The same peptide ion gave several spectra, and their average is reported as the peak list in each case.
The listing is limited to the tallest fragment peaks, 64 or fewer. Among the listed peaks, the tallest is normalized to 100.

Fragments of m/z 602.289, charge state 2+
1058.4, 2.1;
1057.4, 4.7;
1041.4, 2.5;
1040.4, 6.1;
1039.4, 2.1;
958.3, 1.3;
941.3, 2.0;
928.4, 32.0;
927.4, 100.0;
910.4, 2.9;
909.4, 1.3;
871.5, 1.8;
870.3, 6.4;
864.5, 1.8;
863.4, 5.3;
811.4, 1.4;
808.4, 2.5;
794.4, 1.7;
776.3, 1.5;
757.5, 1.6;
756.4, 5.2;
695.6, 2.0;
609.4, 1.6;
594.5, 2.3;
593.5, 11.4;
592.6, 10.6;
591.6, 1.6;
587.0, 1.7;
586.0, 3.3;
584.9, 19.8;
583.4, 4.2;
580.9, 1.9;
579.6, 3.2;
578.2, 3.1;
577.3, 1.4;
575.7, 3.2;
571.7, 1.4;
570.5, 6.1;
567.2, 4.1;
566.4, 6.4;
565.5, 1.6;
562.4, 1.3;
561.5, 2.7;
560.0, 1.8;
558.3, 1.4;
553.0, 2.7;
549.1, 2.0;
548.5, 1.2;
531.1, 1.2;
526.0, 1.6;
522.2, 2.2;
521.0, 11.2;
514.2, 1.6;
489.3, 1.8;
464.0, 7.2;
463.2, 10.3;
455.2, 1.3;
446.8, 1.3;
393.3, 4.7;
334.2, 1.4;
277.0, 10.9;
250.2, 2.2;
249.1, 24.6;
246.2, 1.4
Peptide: YLGNM[+15.9949]SEFVK
Assignment confidence: confident, 99%
Modifications: oxidation on M5; Matched intensity: 60%; Protein's organism: Schizosaccharomyces pombe; Residues whose order the peaks leave open: M5-E7, F8-V9
Peaks accounted for: 393.3 -> y3, 756.4 -> y6, 870.3 -> y7, 927.4 -> y8, 521.0 -> y9(2+), 277.0 -> b2, 1057.4 -> b9, 910.4 -> y8-17, 578.2 -> b5-17, 941.3 -> b8-17, 1039.4 -> b9-18, 249.1 -> a2, 593.5 -> prec-18(2+), 757.5 -> y6 isotope, 928.4 -> y8 isotope, 1058.4 -> b9 isotope

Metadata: Sample origin: Schizosaccharomyces pombe. The fragments were produced by CID. Fragment tolerance: 0.5 m/z.